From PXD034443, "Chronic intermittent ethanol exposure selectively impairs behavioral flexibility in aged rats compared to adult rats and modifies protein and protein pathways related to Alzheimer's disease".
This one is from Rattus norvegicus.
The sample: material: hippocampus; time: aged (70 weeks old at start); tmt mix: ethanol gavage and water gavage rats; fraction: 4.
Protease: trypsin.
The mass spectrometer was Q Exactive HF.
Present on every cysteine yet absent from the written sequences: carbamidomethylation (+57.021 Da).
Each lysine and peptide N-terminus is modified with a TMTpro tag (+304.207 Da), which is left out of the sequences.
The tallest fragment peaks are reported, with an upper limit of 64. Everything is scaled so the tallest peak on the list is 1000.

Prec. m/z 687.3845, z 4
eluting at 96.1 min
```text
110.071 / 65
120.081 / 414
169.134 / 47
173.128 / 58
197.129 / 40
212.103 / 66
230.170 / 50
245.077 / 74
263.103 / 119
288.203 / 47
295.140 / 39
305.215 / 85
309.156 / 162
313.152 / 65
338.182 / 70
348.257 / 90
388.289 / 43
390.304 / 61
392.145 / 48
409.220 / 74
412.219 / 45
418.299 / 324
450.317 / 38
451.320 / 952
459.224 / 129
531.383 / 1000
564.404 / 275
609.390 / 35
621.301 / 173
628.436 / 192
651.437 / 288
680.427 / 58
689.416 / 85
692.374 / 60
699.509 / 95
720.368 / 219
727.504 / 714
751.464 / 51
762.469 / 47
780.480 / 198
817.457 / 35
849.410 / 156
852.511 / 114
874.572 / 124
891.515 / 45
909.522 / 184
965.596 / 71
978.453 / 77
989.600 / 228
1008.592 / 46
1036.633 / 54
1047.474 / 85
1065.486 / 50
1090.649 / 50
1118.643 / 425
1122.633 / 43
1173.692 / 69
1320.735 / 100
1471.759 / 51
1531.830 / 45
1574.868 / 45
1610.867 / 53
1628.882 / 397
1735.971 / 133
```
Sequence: ILPVFDEPPNPTNVEESLK
P(correct): 99%
Modified residues: only the fixed ones
Molecular formula: C113[13C]14H202N24[15N]4O38
Calculated mass: 2745.5086 Da
Precursor mass error: +0.1 ppm
Cleavages seen: 16 of 18
Source protein: Tropomodulin 3 (Tmod3, F7F0R0)
Location: 173-191
Taxon: Rattus norvegicus
Observed mass: 2745.509 Da
Order not fixed by the main ion series: P9-N10, P11-T12
Annotation: 531.38 b2, 451.32 y1, 727.50 b4, 1118.64 b7, 120.08 immonium F, 1628.88 y12, 418.30 b1, 651.44 y3, 564.40 y2, 989.60 b6, 780.48 y4, 628.44 b3, 909.52 y5, 621.30 internal PPNPTN, 309.16 internal PPN, 459.22 internal PVFD, 874.57 b5, 263.10 internal FD, 1320.74 y9, 699.51 a4, 305.22 intact tag, 245.08 internal DE, 212.10 internal PN, 313.15 internal NPT, 390.30 a1, 1610.87 y12-H2O, 1090.65 a7, 392.15 internal FDE, 762.47 y4-H2O, 169.13 internal PV-CO, 1008.59 y6, 1531.83 y11, 412.22 internal PTNV, 891.52 y5-H2O, 1122.63 y7, 197.13 internal PV, 295.14 internal NPT-H2O